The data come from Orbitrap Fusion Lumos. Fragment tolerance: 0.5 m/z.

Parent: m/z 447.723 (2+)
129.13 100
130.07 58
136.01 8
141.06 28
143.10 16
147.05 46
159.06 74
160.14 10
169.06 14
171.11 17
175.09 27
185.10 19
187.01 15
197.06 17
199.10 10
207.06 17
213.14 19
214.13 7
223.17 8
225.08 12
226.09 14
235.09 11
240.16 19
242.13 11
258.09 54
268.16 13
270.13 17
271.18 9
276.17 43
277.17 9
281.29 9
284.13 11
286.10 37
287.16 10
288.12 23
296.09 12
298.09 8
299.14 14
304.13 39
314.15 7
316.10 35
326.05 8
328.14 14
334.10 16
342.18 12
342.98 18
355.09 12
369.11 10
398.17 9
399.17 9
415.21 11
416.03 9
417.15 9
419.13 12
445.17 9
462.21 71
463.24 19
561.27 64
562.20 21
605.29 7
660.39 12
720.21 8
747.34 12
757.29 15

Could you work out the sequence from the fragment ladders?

Precursor (2+) at m/z 447.723: neutral mass 893.431 Da.

y ladder, starting at 19.018 for water plus a proton, read from the C-terminus:
y1 147.05: +128.03 = K/Q
y2 276.17: +129.12 = E
y3 462.21: +186.04 = W
y4 561.27: +99.06 = V
y5 660.39: +99.12 = V
y6 747.34: +86.95 = S
The last y ion falls 147.10 short of MH+, which corresponds to maybe F, or M(+15.99)

b series, N-terminal residue first, counted from a proton (1.007):
b(n) 235.09: +234.08 = unidentified residues
b(n) 334.10: +99.01 = V

The steps fix (147.10 Da)SVVWE(K/Q), where a mass stands for residues that they leave open.

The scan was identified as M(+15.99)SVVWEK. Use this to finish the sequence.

147.10 = M(+15.99) (calculated 147.035)
Whole peptide: calculated 893.432 Da, measured 893.431.

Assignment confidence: 99%
Matched peaks:
129.13 y1-H2O
147.05 y1
159.06 Imm-W
207.06 a2
235.09 b2
258.09 y2-H2O
276.17 y2
281.29 y4++
316.10 b3-H2O
334.10 b3
415.21 b4-H2O
445.17 y3-NH3
462.21 y3
463.24 y3 isotope
561.27 y4
562.20 y4 isotope
660.39 y5
747.34 y6